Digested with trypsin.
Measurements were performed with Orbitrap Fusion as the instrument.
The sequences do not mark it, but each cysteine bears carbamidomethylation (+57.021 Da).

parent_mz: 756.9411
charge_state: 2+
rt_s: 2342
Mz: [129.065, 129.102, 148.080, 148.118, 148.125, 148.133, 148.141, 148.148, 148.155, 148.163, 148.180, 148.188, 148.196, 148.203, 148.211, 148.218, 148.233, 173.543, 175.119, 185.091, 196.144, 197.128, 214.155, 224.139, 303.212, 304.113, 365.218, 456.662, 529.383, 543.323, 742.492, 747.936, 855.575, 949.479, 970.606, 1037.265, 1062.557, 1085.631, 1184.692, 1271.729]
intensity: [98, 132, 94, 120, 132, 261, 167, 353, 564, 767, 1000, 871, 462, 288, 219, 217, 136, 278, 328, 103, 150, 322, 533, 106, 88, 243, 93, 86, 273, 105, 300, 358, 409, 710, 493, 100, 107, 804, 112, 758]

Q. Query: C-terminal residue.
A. Arginine, written R.

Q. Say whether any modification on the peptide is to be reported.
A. No reportable modification.

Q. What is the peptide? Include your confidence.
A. QLSVDDLNVLIKR (firm)

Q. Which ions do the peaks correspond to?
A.
- y1+, 175.119
- a2+, 214.155
- b2-H2O+, 224.139
- y2+, 303.212
- y4+, 529.383
- y9++, 543.323
- y6+, 742.492
- parent-H2O++, 747.936
- y7+, 855.575
- y8+, 970.606
- y9+, 1085.631
- y10+, 1184.692
- y11+, 1271.729